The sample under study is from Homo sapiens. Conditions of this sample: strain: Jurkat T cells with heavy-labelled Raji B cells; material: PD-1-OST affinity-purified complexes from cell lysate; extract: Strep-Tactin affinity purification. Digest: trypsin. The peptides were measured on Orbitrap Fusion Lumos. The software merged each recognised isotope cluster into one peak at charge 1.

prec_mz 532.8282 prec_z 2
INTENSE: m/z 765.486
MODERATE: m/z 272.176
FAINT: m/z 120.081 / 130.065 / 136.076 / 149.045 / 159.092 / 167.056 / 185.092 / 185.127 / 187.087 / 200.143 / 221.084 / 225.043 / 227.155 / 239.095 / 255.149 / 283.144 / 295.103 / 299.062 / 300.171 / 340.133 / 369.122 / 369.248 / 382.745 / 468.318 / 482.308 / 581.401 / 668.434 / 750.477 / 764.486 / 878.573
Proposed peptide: WLPSLVLAR[Label:13C(6)15N(4)], probability 0.99
Modifications: a heavy SILAC label on R9 | Calculated monoisotopic mass: 1063.6418 Da | Mass error: +0.1 ppm | Protein match: Equilibrative nucleoside transporter 1 (SLC29A1, Q99808) | Residues: 360-368 | Taxon: Homo sapiens | Residues whose order the peaks leave open: L7-A8
Fragment assignments: 159.092 imm(W), 185.092 int. PS, 185.127 y(1), 272.176 a(2), 300.171 b(2), 369.248 y(3), 468.318 y(4), 581.401 y(5), 668.434 y(6), 765.486 y(7), 878.573 y(8)